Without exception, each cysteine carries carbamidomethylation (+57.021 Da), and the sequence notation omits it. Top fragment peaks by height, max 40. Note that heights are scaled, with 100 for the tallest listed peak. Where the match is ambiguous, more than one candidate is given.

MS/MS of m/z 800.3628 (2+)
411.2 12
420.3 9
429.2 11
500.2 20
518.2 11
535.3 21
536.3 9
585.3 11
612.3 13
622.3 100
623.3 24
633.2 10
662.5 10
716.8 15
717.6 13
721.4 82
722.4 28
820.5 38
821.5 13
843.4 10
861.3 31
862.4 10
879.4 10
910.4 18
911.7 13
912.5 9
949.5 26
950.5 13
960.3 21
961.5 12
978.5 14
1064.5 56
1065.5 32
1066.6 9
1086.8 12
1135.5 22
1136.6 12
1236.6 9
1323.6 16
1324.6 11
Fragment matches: 420.3: y3; 535.3: y4; 622.3: y5; 721.4: y6; 820.5: y7; 411.2: y7++; 949.5: y8; 1064.5: y9; 1135.5: y10; 1236.6: y11; 1323.6: y12; 662.5: y12++; 536.3: b5; 879.4: b8; 978.5: b9; 633.2: b6-H2O; 861.3: b8-H2O; 518.2: b5-H2O or y4-NH3; 722.4: y6 M+1; 821.5: y7 M+1; 862.4: b8-H2O M+1; 950.5: y8 M+1; 1136.6: y10 M+1; 1324.6: y12 M+1
Best hit: EFSTADEVVSDLCK [confident]
PTMs: only the fixed ones
Chemical formula: C67H106N16O27S
Theoretical neutral mass: 1598.7134 Da
Precursor error: -1.5 ppm
Measured neutral mass: 1598.711 Da
Order taken from the database: E1-F2, L12-K14

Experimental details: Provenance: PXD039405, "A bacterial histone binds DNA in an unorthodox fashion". Sample conditions: organism: Bdellovibrio bacteriovorus; material: cells; extract: sucrose gradient top fraction (soluble cytosolic proteins); method: LTQ Orbitrap Velos, CID, 120 min stepped gradient. Protease: trypsin. Fragmentation method: CID. MS2 resolution: low (0.5 m/z tolerance).